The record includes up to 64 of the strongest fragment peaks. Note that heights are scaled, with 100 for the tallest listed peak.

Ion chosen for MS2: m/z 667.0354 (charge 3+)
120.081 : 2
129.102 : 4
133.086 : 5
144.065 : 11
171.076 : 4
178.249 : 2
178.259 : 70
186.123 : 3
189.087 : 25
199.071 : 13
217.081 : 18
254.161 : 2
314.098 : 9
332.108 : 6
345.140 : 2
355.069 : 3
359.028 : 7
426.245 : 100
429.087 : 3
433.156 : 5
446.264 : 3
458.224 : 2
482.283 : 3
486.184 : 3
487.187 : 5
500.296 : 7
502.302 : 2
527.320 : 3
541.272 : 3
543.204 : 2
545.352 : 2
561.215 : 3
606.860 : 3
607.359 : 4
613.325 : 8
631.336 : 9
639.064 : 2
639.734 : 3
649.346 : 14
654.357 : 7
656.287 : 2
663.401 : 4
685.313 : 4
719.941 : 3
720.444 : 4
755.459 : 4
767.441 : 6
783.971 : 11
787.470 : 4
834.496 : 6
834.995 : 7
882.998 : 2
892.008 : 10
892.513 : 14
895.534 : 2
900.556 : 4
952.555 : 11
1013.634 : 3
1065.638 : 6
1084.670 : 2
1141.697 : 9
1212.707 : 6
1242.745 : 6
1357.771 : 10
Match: DTDTGALLFIGKILDPRGP (prob. 0.99)
Modified residues: none
Elemental formula: C90H147N23O28
Monoisotopic mass: 1998.0786 Da
Matched intensity: 58%
Bonds covered: 14 of 18
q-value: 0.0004
Source protein: Pigment epithelium-derived factor (SERPINF1, P36955)
Residues: 400-418
Interpreted peaks: {"426.245": "y4", "189.087": "a2", "217.081": "b2", "892.513": "y17^2 M+1", "199.071": "b2-H2O", "952.555": "y9", "783.971": "y15^2", "892.008": "y17^2", "314.098": "b3-H2O", "834.995": "y16^2 M+1", "654.357": "y6", "1212.707": "y11", "767.441": "y7", "834.496": "y16^2", "1065.638": "y10", "332.108": "b3", "433.156": "b4", "720.444": "y13^2 M+1", "663.401": "y12^2", "755.459": "y14^2", "186.123": "int(GK)", "719.941": "y13^2", "541.272": "y5", "561.215": "b6", "606.860": "y11^2", "254.161": "int(PR)", "543.204": "b6-H2O", "895.534": "y8", "656.287": "b7-H2O", "345.140": "int(DTGA)", "882.998": "y17-H2O^2", "120.081": "imm(F)"}

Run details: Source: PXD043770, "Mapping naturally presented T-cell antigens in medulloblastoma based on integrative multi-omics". The sample is from Homo sapiens. Immunopeptidomics atlas of medulloblastoma: HLA class I and class II peptides were immunoprecipitated from tumors of patients and sequenced by LC-MS/MS to find tumor-associated antigens, compared against a benign immunopeptidome database and integrated with transcriptomic and epigenetic data. Each tumor gives HLA class I and, for some, class II eluates, often with repeated injections. Conditions of this sample: material: brain tumor tissue; clinical group: medulloblastoma; extract: HLA class II immunoprecipitation (Tü39 and L243). No digest: the peptides were measured without adding a protease. The instrument was Orbitrap Fusion Lumos, and the fragmentation method was HCD.